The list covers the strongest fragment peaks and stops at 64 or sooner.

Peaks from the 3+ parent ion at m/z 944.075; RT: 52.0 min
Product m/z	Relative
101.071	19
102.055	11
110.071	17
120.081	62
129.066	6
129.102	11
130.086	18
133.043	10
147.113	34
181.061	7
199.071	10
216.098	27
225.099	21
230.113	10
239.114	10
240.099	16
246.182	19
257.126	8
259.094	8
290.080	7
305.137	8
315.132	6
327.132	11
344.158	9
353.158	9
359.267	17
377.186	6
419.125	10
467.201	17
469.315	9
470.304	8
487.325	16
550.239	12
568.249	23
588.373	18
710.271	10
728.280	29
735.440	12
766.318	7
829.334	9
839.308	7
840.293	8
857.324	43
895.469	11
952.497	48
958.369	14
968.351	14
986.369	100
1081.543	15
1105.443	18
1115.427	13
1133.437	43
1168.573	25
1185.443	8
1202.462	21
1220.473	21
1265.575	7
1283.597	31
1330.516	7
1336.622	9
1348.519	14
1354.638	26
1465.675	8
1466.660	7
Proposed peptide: HSQNTC[+57.0215]EEFSQQADSEGC[+57.0215]FTQLVK
Confidence: 99%
Chemical formula: C116H176N34O45S2; Matched intensity: 91%; Bonds covered: 22 of 23; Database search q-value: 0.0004; Protein match: Pregnancy zone protein-like isoform X1 (LOC113922136, A0A6J2D000); Species: Zalophus californianus; Order not shown by the fragments: H1-S2
Labelled peaks: 147.113 -> y1+, 246.182 -> y2+, 359.267 -> y3+, 487.325 -> y4+, 588.373 -> y5+, 735.440 -> y6+, 895.469 -> y7+, 952.497 -> y8+, 1081.543 -> y9+, 1168.573 -> y10+, 1283.597 -> y11+, 1354.638 -> y12+, 225.099 -> b2+, 353.158 -> b3+, 467.201 -> b4+, 568.249 -> b5+, 728.280 -> b6+, 857.324 -> b7+, 986.369 -> b8+, 1133.437 -> b9+, 1220.473 -> b10+, 1348.519 -> b11+, 129.102 -> y1-H2O+, 130.086 -> y1-NH3+, 469.315 -> y4-H2O+, 1265.575 -> y11-H2O+, 1336.622 -> y12-H2O+, 1465.675 -> y13-NH3+, 550.239 -> b5-H2O+, 710.271 -> b6-H2O+, 839.308 -> b7-H2O+, 840.293 -> b7-NH3+, 968.351 -> b8-H2O+, 1115.427 -> b9-H2O+, 1202.462 -> b10-H2O+, 1330.516 -> b11-H2O+, 829.334 -> a7+, 958.369 -> a8+, 1105.443 -> a9+, 216.098 -> int. SQ, 230.113 -> int. TQ, 257.126 -> int. QQ, 259.094 -> int. EE, 290.080 -> int. C[+57.0215]E, 315.132 -> int. QAD, 344.158 -> int. QNT, 377.186 -> int. FTQ, 419.125 -> int. C[+57.0215]EE, 101.071 -> immonium Q, 102.055 -> immonium E, 110.071 -> immonium H, 120.081 -> immonium F, 133.043 -> immonium C(cam)

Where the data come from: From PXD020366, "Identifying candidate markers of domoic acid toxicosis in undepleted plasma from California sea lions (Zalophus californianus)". The specimen is from Zalophus californianus. Enzyme: trypsin. MS/MS acquired on Orbitrap Fusion Lumos.